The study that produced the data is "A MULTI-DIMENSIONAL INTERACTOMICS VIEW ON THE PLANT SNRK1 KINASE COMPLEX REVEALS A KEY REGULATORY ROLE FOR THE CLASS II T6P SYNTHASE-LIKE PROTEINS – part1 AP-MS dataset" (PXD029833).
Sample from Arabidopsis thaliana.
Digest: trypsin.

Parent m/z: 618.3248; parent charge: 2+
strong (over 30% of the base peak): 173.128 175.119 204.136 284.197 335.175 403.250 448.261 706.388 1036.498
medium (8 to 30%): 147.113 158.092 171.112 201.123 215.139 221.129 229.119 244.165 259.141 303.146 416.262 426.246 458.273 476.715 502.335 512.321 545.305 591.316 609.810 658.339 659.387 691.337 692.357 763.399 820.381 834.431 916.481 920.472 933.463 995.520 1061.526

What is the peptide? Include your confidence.
YRELEELQR
Confidence: 0.99
Other candidates: none in contention

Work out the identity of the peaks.
175.119 y1, 416.262 y3, 545.305 y4, 916.481 y7, 691.337 b5, 820.381 b6, 933.463 b7, 1061.526 b8, 158.092 y1-NH3, 303.146 b2-NH3, 609.810 precursor-NH3++

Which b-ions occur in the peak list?
b5, b6, b7 and b8.

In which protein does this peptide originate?
Uncharacterized protein At1g10890 (At1g10890, P0CB26), residues 232 to 240; it is shared, with other genes numbering 2.

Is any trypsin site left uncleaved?
1, C-terminal to R2.

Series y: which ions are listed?
y1, y3, y4 and y7.